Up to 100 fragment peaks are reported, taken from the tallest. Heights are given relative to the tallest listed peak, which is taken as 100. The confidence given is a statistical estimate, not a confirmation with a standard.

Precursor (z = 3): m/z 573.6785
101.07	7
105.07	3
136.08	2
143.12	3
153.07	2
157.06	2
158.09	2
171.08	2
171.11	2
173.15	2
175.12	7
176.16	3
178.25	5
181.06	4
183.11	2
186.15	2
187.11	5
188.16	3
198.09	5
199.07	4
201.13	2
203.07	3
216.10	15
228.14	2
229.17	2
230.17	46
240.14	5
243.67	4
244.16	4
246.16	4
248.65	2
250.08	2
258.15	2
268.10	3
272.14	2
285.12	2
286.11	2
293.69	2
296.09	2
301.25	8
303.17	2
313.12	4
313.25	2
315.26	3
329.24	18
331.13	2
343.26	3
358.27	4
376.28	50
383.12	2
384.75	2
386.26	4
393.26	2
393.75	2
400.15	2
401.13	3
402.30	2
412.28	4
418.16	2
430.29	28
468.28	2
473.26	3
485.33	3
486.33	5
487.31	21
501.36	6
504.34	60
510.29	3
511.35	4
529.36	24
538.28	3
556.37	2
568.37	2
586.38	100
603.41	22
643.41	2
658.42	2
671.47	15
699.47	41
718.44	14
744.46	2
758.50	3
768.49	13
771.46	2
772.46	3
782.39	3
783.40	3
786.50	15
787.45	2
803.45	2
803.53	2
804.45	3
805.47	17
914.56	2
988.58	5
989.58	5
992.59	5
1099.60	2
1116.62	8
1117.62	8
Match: [TMT6plex]-VTVGLSQSDVQK[TMT6plex], probability 0.99
Mods: a TMT 6/10/11-plex tag on the N-terminus and a TMT 6/10/11-plex tag on K12
Chemical formula: C69[13C]8H133N17[15N]2O24
Explained intensity: 80%
From protein: Efflux transporter, RND family, MFP subunit (Dhaf_3233, B8G1J9)
Residues: 209-220
Organism: Desulfitobacterium hafniense
Order not shown by the fragments: none
Ions assigned:
586.38: b4
504.34: y2
376.28: y1
230.17: cleaved tag
699.47: b5
430.29: b2
529.36: b3
603.41: y3
487.31: y2-NH3
329.24: b1
805.47: y5
216.10: internal-SQ
671.47: a5
786.50: b6
718.44: y4
768.49: b6-H2O
1117.62: b9 13C
301.25: a1
1116.62: b9
101.07: imm(Q)
501.36: a3
486.33: y2-H2O
198.09: internal-SQ-H2O
240.14: internal-TVG-H2O
358.27: y1-H2O
511.35: b3-H2O
412.28: b2-H2O
244.16: y2-NH3++
313.12: internal-QSD-H2O
143.12: internal-GL-CO
758.50: a6
203.07: internal-SD
914.56: b7
183.11: internal-TV-H2O
402.30: a2
293.69: y3-NH3++
1099.60: b9-NH3
228.14: internal-VQ
258.15: internal-TVG
171.11: internal-GL
331.13: internal-QSD
568.37: b4-H2O
201.13: internal-TV
787.45: y5-H2O
418.16: internal-SQSD

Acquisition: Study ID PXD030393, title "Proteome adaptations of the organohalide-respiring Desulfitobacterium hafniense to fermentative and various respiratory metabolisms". The sample was taken from Desulfitobacterium hafniense DCB-2. Conditions of this sample: strain: DCB-2; material: cells; extract: OFF-Gel peptide fraction; fraction: 07. Protein digestion was performed with trypsin. Note that the data were acquired on Orbitrap Fusion Lumos with HCD fragmentation.